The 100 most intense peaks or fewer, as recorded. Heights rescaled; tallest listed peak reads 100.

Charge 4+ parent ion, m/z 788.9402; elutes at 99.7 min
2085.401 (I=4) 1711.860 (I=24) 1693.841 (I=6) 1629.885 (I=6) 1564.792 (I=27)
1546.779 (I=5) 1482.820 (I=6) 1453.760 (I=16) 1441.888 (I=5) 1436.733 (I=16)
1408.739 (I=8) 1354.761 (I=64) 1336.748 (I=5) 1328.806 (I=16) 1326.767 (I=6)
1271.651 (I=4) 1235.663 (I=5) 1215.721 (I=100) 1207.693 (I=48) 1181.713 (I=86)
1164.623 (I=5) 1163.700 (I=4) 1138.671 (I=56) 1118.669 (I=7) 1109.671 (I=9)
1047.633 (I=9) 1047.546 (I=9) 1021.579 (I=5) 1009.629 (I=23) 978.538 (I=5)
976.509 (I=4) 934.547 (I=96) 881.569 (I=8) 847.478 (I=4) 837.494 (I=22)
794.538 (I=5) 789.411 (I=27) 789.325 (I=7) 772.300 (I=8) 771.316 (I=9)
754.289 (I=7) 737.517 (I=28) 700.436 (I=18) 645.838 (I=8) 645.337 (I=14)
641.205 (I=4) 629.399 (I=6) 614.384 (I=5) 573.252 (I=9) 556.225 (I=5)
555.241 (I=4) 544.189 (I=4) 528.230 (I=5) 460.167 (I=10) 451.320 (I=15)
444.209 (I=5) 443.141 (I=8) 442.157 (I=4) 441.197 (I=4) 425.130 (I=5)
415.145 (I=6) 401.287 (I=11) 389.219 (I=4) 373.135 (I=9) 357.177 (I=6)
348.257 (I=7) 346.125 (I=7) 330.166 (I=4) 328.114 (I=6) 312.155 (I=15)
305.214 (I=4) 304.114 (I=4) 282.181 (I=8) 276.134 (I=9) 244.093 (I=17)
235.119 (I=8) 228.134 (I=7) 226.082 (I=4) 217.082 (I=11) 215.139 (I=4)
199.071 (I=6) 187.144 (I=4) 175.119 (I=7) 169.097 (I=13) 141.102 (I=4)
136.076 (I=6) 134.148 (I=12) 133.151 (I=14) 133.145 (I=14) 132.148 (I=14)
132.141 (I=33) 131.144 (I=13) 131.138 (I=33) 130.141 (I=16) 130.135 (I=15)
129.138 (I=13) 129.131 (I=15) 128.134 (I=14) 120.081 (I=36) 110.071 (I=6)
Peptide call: (+304.21)-K(+304.21)GSQEC(+47.98)FQFILPALPHAIDLLR
Match probability: 90%
Other possibilities: n/a
Mods: a TMTpro tag on the N-terminus, a TMTpro tag on K1 and trioxidation on C6
Molecular formula: C131[13C]14H232N32[15N]4O39S
Matched intensity: 60%
Cleavages seen: 19 of 21
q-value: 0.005
Source protein: Gephyrin (Gphn, Q03555)
Species: Rattus norvegicus
Residues whose order the peaks leave open: I18-D19
Assigned peaks:
y1	175.12
y3	401.29
y5	629.40
y6	700.44
y7	837.49
y8	934.55
y9	1047.63
y10	1118.67
y11	1215.72
y12	1328.81
y13	1441.89
b1	737.52
b2	794.54
b3	881.57
b4	1009.63
b5	1138.67
b6(2+)	645.34
b7	1436.73
b8	1564.79
b9	1711.86
b6-18	1271.65
b8-18	1546.78
b9-18	1693.84
a7	1408.74
int(PA-28)	141.10
int(PA)	169.10
int(PH)	235.12
int(FQ)	276.13
int(LPA)	282.18
int(QFI)	389.22
H immonium	110.07
F immonium	120.08
cleaved tag	305.21
tag reporter	128.13
tag reporter	129.13
tag reporter	129.14
tag reporter	130.14
tag reporter	130.14
tag reporter	131.14
tag reporter	131.14
tag reporter	132.14
tag reporter	132.15
tag reporter	133.15
tag reporter	133.15
tag reporter	134.15
b6(2+) 13C	645.84

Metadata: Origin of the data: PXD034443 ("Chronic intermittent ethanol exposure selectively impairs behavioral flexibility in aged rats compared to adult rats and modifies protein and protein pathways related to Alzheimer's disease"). Source organism: Rattus norvegicus. Experimental condition: material: hippocampus; time: aged (70 weeks old at start); tmt mix: ethanol gavage and water gavage rats; fraction: 16. Proteins were digested with trypsin. Measured on Q Exactive HF.